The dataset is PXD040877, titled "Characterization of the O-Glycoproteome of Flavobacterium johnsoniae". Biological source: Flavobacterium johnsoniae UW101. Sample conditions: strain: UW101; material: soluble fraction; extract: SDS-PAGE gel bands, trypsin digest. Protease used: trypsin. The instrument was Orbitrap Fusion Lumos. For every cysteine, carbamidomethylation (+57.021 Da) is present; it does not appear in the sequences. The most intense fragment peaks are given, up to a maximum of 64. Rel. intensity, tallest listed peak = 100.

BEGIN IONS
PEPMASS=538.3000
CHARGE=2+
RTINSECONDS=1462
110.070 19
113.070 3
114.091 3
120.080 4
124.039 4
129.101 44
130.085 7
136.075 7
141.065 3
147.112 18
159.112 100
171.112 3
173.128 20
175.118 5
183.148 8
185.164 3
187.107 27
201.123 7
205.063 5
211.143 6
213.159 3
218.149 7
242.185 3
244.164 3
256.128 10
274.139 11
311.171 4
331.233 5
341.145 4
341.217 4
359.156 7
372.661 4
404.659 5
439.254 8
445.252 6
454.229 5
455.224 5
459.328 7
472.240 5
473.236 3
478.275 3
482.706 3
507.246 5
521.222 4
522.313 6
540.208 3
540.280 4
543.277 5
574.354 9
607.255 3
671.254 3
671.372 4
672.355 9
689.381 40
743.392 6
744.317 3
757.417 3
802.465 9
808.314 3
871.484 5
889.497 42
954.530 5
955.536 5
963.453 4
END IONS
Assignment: SVSLN[Deamidated]DKLAK (99%)
PTMs: deamidation on N5 | Monoisotopic mass: 1074.5921 Da | Precursor error: -6.2 ppm | Protein: Uncharacterized protein (Fjoh_0587, A5FMF0) | Protein positions: 256-265 | Measured neutral mass: 1074.585 Da
Marked peaks: y1 at 147.112 | y2 at 218.149 | y3 at 331.233 | y4 at 459.328 | y5 at 574.354 | y6 at 689.381 | y7 at 802.465 | y8 at 889.497 | y8²⁺ at 445.252 | b2 at 187.107 | b3 at 274.139 | y1-H2O at 129.101 | y1-NH3 at 130.085 | y2-NH3 at 201.123 | y6-H2O at 671.372 | y6-NH3 at 672.355 | y8-H2O at 871.484 | b3-H2O at 256.128 | a2 at 159.112 | internal KL at 242.185 | internal N[Deamidated]DK at 359.156 | internal LN[Deamidated]DK at 472.240